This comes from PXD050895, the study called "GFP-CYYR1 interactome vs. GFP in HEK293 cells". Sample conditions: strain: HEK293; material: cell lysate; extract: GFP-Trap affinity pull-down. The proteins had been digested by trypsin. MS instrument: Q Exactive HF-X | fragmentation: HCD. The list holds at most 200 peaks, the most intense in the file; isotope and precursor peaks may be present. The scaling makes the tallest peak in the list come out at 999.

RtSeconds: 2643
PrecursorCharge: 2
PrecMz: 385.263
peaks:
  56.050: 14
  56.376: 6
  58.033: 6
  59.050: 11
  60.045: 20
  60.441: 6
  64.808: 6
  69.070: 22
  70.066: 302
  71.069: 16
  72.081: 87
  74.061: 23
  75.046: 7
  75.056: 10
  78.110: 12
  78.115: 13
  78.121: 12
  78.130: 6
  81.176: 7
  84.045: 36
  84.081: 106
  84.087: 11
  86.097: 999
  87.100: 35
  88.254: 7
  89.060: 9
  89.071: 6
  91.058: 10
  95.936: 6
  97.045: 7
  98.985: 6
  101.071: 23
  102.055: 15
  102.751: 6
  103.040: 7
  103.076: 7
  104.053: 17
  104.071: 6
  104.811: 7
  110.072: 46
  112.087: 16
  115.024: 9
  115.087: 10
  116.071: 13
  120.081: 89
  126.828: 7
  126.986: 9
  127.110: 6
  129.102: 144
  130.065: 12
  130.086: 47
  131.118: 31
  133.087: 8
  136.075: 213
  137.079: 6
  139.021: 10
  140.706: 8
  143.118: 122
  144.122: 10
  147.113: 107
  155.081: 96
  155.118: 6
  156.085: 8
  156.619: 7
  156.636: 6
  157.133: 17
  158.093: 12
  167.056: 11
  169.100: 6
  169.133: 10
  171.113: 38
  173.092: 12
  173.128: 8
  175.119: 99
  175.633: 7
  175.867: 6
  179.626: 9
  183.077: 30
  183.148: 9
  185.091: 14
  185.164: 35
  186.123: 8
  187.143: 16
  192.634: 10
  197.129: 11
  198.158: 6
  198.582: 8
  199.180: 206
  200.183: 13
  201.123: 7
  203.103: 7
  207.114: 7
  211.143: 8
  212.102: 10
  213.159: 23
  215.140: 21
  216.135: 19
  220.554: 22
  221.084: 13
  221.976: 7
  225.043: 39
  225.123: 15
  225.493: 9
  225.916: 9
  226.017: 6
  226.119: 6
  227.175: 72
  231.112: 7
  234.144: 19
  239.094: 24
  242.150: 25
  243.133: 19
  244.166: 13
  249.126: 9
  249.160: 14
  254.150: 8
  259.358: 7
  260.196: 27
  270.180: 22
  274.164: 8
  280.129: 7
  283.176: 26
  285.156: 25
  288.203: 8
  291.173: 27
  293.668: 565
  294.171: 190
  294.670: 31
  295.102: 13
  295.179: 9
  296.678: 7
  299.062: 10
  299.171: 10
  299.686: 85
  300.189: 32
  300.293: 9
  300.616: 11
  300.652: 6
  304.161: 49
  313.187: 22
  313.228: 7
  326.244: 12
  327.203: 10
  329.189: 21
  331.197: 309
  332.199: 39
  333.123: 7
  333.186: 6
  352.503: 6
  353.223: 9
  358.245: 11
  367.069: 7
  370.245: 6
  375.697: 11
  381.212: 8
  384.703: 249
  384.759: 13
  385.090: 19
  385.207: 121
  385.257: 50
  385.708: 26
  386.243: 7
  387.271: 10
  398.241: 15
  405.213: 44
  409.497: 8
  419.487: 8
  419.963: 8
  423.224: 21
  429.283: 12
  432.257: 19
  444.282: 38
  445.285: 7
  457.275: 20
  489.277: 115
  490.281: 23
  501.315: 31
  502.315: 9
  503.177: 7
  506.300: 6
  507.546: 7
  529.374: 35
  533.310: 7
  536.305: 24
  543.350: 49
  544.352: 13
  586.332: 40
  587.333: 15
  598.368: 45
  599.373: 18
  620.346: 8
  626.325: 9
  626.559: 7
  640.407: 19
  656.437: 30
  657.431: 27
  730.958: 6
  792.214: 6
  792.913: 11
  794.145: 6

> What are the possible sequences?
ILVIPSK, probability 99%

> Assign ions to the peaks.
147.113 y1, 234.144 y2, 331.197 y3, 444.282 y4, 543.350 y5, 656.437 y6, 227.175 b2, 326.244 b3, 129.102 y1-H2O, 130.086 y1-NH3, 216.135 y2-H2O, 313.187 y3-H2O, 199.180 a2, 183.148 int(IP-CO), 185.091 int(PS), 185.164 int(LV-CO), 211.143 int(IP), 213.159 int(LV), 60.045 immonium S, 70.066 immonium P, 72.081 immonium V, 84.081 immonium K-NH3, 86.097 immonium L/I, 71.069 immonium P isotope, 87.100 immonium L/I isotope, 200.183 a2 isotope, 332.199 y3 isotope, 445.285 y4 isotope, 544.352 y5 isotope
Likely also present: SKGIAYIEFK [z=3] - 386.243 b4, 423.224 y3, 457.275 b5, 536.305 y4